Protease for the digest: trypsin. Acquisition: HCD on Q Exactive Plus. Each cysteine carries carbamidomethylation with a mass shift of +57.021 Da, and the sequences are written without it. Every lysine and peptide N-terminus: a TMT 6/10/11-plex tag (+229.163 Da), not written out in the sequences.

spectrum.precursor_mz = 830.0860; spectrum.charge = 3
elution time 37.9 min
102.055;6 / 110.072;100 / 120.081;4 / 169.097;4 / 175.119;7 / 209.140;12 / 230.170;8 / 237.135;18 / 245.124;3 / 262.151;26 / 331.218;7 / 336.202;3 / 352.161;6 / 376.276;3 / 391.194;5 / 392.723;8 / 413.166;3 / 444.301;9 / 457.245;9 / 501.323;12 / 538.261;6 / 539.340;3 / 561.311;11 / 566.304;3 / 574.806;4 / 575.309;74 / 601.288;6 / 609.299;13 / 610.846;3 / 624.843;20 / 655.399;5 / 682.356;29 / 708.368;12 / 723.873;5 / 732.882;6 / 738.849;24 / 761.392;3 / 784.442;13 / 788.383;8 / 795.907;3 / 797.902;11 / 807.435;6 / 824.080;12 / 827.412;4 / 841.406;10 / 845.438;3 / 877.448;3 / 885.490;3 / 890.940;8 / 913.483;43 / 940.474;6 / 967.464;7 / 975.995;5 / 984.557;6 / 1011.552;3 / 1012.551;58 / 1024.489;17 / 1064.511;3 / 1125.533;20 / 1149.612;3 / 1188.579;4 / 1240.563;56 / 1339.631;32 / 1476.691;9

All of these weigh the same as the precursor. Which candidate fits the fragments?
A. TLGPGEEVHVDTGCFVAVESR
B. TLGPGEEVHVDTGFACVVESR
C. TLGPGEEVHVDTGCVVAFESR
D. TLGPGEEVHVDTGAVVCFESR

C, sequence TLGPGEEVHVDTGCVVAFESR. Matched b and y ions by option: 26 for A, 24 for B, 32 for C and 26 for D.

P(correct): 0.99
What each peak is:
175.119 → y1
262.151 → y2
391.194 → y3
538.261 → y4
609.299 → y5
708.368 → y6
807.435 → y7
967.464 → y8
1024.489 → y9
1125.533 → y10
1240.563 → y11
1339.631 → y12
1476.691 → y13
738.849 → y13++
788.383 → y14++
331.218 → b1
444.301 → b2
501.323 → b3
655.399 → b5
784.442 → b6
913.483 → b7
1012.551 → b8
1149.612 → b9
575.309 → b9++
624.843 → b10++
682.356 → b11++
732.882 → b12++
761.392 → b13++
841.406 → b14++
890.940 → b15++
940.474 → b16++
975.995 → b17++
245.124 → y2-NH3
566.304 → b9-H2O++
723.873 → b12-H2O++
885.490 → a7
984.557 → a8
824.080 → prec-H2O+++
209.140 → internal VH-CO
237.135 → internal VH
336.202 → internal VHV
352.161 → internal HVD
413.166 → internal PGEE
102.055 → imm. E
110.072 → imm. H
120.081 → imm. F
230.170 → tag ion